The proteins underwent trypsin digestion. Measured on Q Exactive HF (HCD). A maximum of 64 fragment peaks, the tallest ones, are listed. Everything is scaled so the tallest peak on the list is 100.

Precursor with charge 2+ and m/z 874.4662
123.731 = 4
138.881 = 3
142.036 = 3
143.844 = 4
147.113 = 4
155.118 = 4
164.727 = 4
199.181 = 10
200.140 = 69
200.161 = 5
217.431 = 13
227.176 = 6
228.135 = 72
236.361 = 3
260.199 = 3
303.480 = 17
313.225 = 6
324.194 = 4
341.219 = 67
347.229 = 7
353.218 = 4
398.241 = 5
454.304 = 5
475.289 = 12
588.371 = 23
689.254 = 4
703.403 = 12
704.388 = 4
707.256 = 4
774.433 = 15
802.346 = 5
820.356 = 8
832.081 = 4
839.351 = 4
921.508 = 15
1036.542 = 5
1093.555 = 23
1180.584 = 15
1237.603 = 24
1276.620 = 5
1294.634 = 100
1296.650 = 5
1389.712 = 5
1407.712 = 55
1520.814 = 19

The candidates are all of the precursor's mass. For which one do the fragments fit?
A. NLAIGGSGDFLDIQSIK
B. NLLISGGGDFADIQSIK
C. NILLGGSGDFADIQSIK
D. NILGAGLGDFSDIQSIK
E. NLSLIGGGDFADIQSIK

C, sequence NILLGGSGDFADIQSIK. Per candidate, the matched b and y ions number 8 for A, 16 for B, 18 for C, 11 for D and 12 for E.

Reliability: 99%
Explained peaks:
147.11  y1
199.18  int IL-CO
200.14  a2
227.18  int IL
228.14  b2
260.20  y2
313.23  a3
324.19  b3-NH3
341.22  b3
347.23  y3
454.30  b4
475.29  y4
588.37  y5
703.40  y6
774.43  y7
921.51  y8
1036.54  y9
1093.56  y10
1180.58  y11
1237.60  y12
1276.62  y13-H2O
1294.63  y13
1389.71  y14-H2O
1407.71  y14
1520.81  y15